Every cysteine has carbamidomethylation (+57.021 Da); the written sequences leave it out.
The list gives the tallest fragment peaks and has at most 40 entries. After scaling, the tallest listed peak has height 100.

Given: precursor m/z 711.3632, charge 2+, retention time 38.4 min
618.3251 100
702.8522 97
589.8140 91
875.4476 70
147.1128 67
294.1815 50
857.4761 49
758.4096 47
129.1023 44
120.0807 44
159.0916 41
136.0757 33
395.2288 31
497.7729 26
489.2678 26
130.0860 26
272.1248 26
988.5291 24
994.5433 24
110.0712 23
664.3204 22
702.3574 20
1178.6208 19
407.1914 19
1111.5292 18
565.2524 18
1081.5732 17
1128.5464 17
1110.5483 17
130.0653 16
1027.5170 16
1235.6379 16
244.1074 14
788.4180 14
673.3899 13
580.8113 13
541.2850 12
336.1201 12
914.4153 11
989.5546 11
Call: WGPSHVSYLTFK
Confidence: 99%
Elemental formula: C69H96N16O17
Calculated mass: 1420.7139 Da
Backbone bonds with an ion: 10 of 11
Identified fragments: 110.07 imm(H) | 120.08 imm(F) | 129.10 y1-H2O | 130.09 y1-NH3 | 136.08 imm(Y) | 147.11 y1 | 159.09 imm(W) | 244.11 b2 | 294.18 y2 | 395.23 y3 | 497.77 y8^2+ | 541.29 y9^2+ | 565.25 b5 | 580.81 y10-H2O^2+ | 589.81 y10^2+ | 618.33 y11^2+ | 664.32 b6 | 702.36 parent-H2O^2+ | 702.85 parent-NH3^2+ | 758.41 y6 | 857.48 y7 | 914.42 b8 | 994.54 y8 | 1081.57 y9 | 1128.55 b10 | 1178.62 y10 | 1235.64 y11

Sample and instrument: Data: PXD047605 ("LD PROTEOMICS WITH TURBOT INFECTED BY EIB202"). The specimen is from Scophthalmus maximus. Conditions of this sample: material: liver lipid droplets; time: 48 hours post-injection; treatment: PBS injection (control). Proteins were subjected to digestion with trypsin. Precursors were fragmented using HCD; instrument: Q Exactive HF.